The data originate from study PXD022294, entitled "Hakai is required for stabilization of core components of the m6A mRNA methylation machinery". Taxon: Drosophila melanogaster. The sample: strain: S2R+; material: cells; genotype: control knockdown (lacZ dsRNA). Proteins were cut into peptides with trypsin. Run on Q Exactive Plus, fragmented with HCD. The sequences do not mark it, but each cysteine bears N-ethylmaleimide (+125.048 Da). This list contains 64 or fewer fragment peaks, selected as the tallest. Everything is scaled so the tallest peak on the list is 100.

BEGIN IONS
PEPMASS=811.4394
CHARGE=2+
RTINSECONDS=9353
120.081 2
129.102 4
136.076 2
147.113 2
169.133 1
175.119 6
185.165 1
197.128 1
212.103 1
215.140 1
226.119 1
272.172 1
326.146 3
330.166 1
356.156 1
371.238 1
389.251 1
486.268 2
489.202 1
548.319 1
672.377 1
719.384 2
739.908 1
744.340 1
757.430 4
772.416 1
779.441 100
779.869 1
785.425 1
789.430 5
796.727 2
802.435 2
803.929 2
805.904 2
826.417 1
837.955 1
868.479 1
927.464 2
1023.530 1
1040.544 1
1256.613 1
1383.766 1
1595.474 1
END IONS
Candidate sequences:
#1 TLRDIITM(+15.99)NPLYR 90%
Molecular formula: C71H120N20O21S; Calculated mass: 1620.8658 Da; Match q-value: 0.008; Species: Drosophila melanogaster; Observed mass: 1620.864 Da
Labelled peaks:
779.441	prec-CH4SO^2
175.119	y1
802.435	prec-H2O^2
136.076	imm Y
486.268	b4
197.128	b2-H2O
1383.766	b12-CH4SO
548.319	y4
1023.530	y8
215.140	b2
371.238	b3